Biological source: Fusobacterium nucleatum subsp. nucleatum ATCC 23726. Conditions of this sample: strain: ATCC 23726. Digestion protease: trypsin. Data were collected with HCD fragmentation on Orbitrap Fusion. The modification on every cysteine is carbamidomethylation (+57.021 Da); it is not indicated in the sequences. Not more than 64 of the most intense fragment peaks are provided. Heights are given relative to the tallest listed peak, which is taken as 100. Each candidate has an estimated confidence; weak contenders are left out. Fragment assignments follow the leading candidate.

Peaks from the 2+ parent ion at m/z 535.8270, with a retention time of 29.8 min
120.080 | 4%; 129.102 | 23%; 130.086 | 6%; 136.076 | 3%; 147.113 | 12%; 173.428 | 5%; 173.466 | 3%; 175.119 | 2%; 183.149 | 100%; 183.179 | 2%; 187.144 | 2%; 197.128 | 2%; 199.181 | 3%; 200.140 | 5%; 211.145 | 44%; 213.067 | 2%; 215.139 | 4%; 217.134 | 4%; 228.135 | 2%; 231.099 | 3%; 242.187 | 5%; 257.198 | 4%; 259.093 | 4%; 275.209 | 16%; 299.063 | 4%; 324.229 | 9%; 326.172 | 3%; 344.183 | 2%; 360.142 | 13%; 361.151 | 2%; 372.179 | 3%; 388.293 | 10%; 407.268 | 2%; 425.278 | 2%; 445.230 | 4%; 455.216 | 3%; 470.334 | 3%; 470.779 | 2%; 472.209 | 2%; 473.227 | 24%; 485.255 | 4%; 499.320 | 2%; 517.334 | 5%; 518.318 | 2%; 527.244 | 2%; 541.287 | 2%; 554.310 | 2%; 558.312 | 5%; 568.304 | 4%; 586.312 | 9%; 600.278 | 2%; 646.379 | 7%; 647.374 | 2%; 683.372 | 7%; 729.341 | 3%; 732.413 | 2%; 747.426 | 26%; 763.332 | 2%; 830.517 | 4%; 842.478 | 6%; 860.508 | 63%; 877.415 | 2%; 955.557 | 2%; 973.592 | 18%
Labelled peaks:
mz,ion
147.113,y1
275.209,y2
388.293,y3
517.334,y4
646.379,y5
747.426,y6
860.508,y7
973.592,y8
211.145,b2
324.229,b3
425.278,b4
129.102,y1-H2O
130.086,y1-NH3
257.198,y2-H2O
499.320,y4-H2O
407.268,b4-H2O
183.149,a2
187.144,internal LT-CO
197.128,internal LT-H2O
215.139,internal LT
231.099,internal TE
242.187,internal IK
259.093,internal EE
326.172,internal LTE-H2O
344.183,internal LTE
360.142,internal TEE
372.179,internal EEI
473.227,internal LTEE
Best hit: PILTEEIKK
Confidence in the match: secure, 99%
Modified residues: none
Chemical formula: C49H87N11O15
Calculated monoisotopic mass: 1069.6383 Da
Intensity explained: 78%
Bonds covered: 8 of 8
From protein: Electron transfer flavoprotein FAD-binding domain protein (etfA, D5RDU7)
Protein's organism: Fusobacterium nucleatum
Observed mass: 1069.639 Da